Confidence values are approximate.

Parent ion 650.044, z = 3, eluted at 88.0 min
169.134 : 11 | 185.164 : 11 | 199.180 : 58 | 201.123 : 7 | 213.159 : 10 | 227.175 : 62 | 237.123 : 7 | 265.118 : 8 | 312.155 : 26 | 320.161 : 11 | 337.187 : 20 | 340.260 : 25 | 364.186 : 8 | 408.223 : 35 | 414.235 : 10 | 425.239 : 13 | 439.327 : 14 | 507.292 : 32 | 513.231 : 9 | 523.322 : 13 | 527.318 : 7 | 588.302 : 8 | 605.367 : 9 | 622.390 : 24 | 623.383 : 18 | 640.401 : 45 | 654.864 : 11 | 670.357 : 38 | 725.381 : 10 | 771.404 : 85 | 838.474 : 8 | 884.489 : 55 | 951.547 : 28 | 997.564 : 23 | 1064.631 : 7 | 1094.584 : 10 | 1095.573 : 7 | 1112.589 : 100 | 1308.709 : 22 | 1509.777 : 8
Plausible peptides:
1) LLIVSNPVDILTYVAW(+3.99)K (strong)
Monoisotopic mass: 1947.1081 Da; Intensity explained: 91%; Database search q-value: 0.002; Protein's organism: Mus musculus
Assignments:
1112.59,y9
771.40,y6
227.18,b2
199.18,a2
884.49,y7
640.40,b6
670.36,y5
408.22,y3
507.29,y4
951.55,b9
312.16,internal PVD
340.26,b3
622.39,b6-H2O
997.56,y8
1308.71,y11
337.19,y2
623.38,b6-NH3
439.33,b4
425.24,internal PVDI
654.86,y11^2+
185.16,internal IV-CO
320.16,y2-NH3
1094.58,y9-H2O
414.24,internal IVSN
213.16,internal IV
1509.78,y13
364.19,internal TYV
265.12,internal TY
1095.57,y9-NH3
1064.63,b10
237.12,internal TY-CO

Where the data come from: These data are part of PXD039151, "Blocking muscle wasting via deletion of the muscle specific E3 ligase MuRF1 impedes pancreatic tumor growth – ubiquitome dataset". Origin (species): Mus musculus. Sample conditions: material: tibialis anterior muscle (pooled); extract: diGly (K-ε-GG) ubiquitin remnant peptide enrichment. Proteolytic enzyme: trypsin. Instrument: Orbitrap Fusion Lumos, HCD.